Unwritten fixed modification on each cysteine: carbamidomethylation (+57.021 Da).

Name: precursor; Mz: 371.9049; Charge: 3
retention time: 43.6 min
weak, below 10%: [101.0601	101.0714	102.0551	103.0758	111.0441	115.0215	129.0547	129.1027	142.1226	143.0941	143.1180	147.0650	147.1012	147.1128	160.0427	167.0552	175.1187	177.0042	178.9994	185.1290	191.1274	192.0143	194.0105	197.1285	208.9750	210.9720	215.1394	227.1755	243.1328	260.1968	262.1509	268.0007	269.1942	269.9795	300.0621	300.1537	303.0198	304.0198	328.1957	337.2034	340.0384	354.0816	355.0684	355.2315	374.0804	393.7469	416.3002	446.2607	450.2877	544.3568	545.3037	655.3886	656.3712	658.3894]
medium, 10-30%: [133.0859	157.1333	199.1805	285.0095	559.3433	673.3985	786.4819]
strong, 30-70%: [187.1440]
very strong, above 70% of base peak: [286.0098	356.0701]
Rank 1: TIILEQLRK
Reliability: 0.98
Molecular formula: C50H92N14O14
Monoisotopic mass: 1112.6917 Da
Intensity explained: 27%
Bond coverage: 6 of 8
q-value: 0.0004
Observed mass: 1112.693 Da
Residues the ladder does not order: T1-I2, L7-R8
Fragment annotation: y1 = 147.1128, y3 = 416.3002, y4 = 544.3568, y5 = 673.3985, y5 2+ = 337.2034, y6 = 786.4819, y6 2+ = 393.7469, y7 2+ = 450.2877, b2 = 215.1394, y1-H2O = 129.1027, y5-H2O = 655.3886, y5-NH3 = 656.3712, y5-H2O 2+ = 328.1957, b2-H2O = 197.1285, a2 = 187.1440, imm Q = 101.0714, imm E = 102.0551

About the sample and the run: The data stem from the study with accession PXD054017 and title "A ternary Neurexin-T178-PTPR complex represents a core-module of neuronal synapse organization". The study covers Mus musculus and Rattus norvegicus. Multi-epitope affinity purifications with many antibodies against synaptic proteins, using solubilized mouse brain membranes, were analysed by label-free MS to map trans-synaptic protein networks; IgG and target-knockout APs serve as negative controls. Knockdown of the tetraspanin T178B in cultured neurons tested its role in the Neurexin-T178-PTPR core module. Proteins were proteolysed with trypsin.